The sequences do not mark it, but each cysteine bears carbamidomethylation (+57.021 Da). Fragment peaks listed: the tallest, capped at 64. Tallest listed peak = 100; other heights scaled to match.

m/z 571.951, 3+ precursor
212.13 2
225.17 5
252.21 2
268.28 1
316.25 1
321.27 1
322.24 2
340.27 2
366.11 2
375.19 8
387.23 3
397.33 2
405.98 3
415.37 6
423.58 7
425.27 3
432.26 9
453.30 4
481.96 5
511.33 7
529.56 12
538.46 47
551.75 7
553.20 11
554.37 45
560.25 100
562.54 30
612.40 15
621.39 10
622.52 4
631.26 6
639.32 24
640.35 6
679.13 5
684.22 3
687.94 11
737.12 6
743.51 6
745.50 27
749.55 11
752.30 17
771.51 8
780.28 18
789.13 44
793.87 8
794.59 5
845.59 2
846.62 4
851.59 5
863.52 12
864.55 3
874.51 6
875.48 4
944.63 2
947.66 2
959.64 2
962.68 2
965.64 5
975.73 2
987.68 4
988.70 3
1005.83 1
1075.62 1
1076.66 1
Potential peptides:
  HSDIADLVNHTNGQGK(+8) - 0.99
Molecular formula: C64[13C]6H112N22[15N]2O26
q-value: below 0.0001
Source protein: Probable cytosol aminopeptidase (ampA, A0A0H3K700)
Taxon: Staphylococcus aureus
Precursor neutral mass: 1712.831 Da
Peaks accounted for:
212.13 2 ?
225.17 5 b2
252.21 2 ?
268.28 1 ?
316.25 1 ?
321.27 1 ?
322.24 2 ?
340.27 2 ?
366.11 2 ?
375.19 8 ?
387.23 3 ?
397.33 2 y4
405.98 3 ?
415.37 6 ?
423.58 7 ?
425.27 3 a4
432.26 9 y8(2+)
453.30 4 b4
481.96 5 y9(2+)
511.33 7 y5
529.56 12 y10-18(2+)
538.46 47 y10(2+)
551.75 7 b10(2+)
553.20 11 ?
554.37 45 ?
560.25 100 ?
562.54 30 ?
612.40 15 y6
621.39 10 b6-18
622.52 4 b6-18 isotope
631.26 6 ?
639.32 24 b6
640.35 6 b6 isotope
679.13 5 ?
684.22 3 ?
687.94 11 y13(2+) or b13(2+)
737.12 6 ?
743.51 6 ?
745.50 27 y14(2+)
749.55 11 y7
752.30 17 b7 or b14(2+)
771.51 8 b15-18(2+)
780.28 18 b15(2+) or y15-18(2+)
789.13 44 y15(2+)
793.87 8 ?
794.59 5 ?
845.59 2 ?
846.62 4 ?
851.59 5 b8
863.52 12 y8
864.55 3 y8 isotope
874.51 6 ?
875.48 4 ?
944.63 2 ?
947.66 2 ?
959.64 2 ?
962.68 2 ?
965.64 5 b9
975.73 2 ?
987.68 4 ?
988.70 3 ?
1005.83 1 ?
1075.62 1 y10
1076.66 1 y10 isotope

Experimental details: Sample species: Staphylococcus aureus subsp. aureus str. Newman. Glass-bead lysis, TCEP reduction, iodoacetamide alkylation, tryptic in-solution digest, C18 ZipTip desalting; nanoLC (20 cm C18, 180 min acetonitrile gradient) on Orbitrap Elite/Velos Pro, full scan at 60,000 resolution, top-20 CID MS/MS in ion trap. Sample conditions: strain: Newman; material: cells; medium: chemically defined medium without methionine; treatment: methionine addition after methionine deprivation; dose: 10 mM methionine. Cleavage enzyme: trypsin. Expect fragment mass errors of up to 0.5 m/z.